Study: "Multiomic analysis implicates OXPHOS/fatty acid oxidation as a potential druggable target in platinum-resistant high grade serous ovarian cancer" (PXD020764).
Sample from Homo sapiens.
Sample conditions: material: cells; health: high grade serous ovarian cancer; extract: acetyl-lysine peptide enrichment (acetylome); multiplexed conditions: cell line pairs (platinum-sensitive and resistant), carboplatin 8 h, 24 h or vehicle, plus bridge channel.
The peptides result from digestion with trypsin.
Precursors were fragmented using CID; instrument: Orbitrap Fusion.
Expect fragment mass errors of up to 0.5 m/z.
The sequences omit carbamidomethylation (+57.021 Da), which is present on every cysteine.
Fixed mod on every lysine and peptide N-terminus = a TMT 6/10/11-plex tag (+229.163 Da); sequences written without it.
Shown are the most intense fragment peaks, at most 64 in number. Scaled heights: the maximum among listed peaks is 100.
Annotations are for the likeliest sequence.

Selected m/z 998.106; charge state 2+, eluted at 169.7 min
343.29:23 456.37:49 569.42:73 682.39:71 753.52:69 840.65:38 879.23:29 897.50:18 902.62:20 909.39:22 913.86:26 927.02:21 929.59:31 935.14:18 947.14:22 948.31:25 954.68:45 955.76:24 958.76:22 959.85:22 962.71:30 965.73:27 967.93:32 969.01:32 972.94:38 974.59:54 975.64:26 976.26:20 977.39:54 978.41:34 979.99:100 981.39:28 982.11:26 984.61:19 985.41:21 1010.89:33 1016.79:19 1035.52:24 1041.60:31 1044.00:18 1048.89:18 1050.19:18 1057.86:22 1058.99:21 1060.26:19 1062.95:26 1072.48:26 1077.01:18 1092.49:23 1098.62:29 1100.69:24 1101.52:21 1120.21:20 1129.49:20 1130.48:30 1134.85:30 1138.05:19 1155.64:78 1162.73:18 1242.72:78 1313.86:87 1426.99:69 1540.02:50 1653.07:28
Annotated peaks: 1041.60 y9; 1098.62 y10; 1155.64 y11; 1242.72 y12; 1313.86 y13; 1426.99 y14; 1540.02 y15; 1653.07 y16; 343.29 b1; 456.37 b2; 569.42 b3; 753.52 b5; 840.65 b6; 897.50 b7; 954.68 b8; 1162.73 b10-NH3; 955.76 b8 13C
Rank 1: LIILASGGPQALVNIMR
Probability: 0.99
Molecular formula: C87[13C]4H160N23[15N]O23S | Calculated mass: 1994.1913 Da | Bond coverage: 8 of 16 | Source protein: Catenin beta-1 (CTNNB1, P35222) | Position in protein: 313-329 | Protein's organism: Homo sapiens | Precursor neutral mass: 1994.197 Da | Order not fixed by the main ion series: P9-R17